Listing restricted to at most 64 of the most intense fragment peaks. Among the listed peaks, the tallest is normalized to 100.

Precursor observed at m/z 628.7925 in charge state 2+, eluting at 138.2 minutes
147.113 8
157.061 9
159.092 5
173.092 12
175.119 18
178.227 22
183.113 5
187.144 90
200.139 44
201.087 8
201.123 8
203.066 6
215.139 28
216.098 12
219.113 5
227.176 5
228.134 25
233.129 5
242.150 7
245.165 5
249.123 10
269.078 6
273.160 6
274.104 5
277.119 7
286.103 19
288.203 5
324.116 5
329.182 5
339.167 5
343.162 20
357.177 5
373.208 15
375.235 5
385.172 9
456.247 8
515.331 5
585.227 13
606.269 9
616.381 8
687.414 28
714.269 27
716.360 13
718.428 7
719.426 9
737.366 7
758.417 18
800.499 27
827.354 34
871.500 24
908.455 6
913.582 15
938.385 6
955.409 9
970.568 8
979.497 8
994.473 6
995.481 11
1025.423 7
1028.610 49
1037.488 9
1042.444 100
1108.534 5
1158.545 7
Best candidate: TISQLENFC[+45.9877]R
Match confidence: near certain
Formula: C52H85N15O17S2
Theoretical neutral mass: 1255.5689 Da
Explained intensity: 38%
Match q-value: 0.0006
Organism: Mus musculus
Precursor neutral mass: 1255.570 Da
Order not fixed by the main ion series: T1-I2, N7-F8
Peak identities:
  175.119 y(1)
  187.144 a(2)
  215.139 b(2)
  324.116 y(2)
  329.182 int(ISQ)
  339.167 int(LEN-H2O)
  357.177 int(LEN)
  585.227 y(4)
  714.269 y(5)
  827.354 y(6)
  938.385 y(7)-NH3
  955.409 y(7)
  1025.423 y(8)-NH3
  1042.444 y(8)

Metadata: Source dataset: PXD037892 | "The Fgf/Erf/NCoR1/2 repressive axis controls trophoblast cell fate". In terms of species, the sample is from Mus musculus. Experimental condition: strain: TSGFP trophoblast stem cell line; material: trophoblast stem cells; genotype: Tbl1x-3xFlag overexpression; treatment: PD0325901; dose: 3 µM; extract: anti-FLAG co-immunoprecipitation of nuclear extract, on-bead digest; method: Orbitrap Fusion Lumos. Enzyme used for proteolysis: trypsin. Precursor fragmentation: HCD.